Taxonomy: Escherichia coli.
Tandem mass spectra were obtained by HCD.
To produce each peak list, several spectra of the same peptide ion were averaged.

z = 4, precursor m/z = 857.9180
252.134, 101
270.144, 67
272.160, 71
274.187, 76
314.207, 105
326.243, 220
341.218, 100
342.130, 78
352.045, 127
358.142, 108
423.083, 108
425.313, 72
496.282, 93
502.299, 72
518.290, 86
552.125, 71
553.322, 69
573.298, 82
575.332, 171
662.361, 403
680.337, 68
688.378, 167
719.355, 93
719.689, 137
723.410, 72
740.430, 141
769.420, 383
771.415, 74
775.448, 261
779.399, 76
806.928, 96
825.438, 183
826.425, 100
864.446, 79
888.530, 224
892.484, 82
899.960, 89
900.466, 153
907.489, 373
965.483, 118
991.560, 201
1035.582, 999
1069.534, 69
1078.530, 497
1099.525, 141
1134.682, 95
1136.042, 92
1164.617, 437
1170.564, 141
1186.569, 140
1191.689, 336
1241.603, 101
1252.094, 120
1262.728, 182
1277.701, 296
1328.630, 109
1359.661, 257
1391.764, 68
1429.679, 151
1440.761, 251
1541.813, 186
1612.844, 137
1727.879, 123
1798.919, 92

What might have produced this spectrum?
LVNSNPATIM[Oxidation]TDPEMADATYIEPIHWEVVR
How sure: 99%
Also possible: none

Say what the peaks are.
* 274.19 = y2
* 502.30 = y4
* 688.38 = y5
* 825.44 = y6
* 1035.58 = y8
* 518.29 = y8++
* 1164.62 = y9
* 1277.70 = y10
* 1440.76 = y11
* 1541.81 = y12
* 771.42 = y12++
* 1612.84 = y13
* 806.93 = y13++
* 1727.88 = y14
* 864.45 = y14++
* 1798.92 = y15
* 899.96 = y15++
* 965.48 = y16++
* 1078.53 = y18++
* 719.36 = y18+++
* 1136.04 = y19++
* 1186.57 = y20++
* 779.40 = b8-H2O
* 892.48 = b9-H2O
* 252.13 = PAT-H2O internal
* 270.14 = PAT internal
* 342.13 = DPE internal
* 358.14 = PEM internal
* 719.69 = y18+++ iso1
* 900.47 = y15++ iso1

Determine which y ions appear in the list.
y2, y4, y5, y6, y8, y9, y10, y11, y12, y13, y14, y15, y16, y18, y19 and y20.

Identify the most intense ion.
The signal at m/z 1035.582 is annotated y8: the last 8 residues (PIHWEVVR), charge 1+.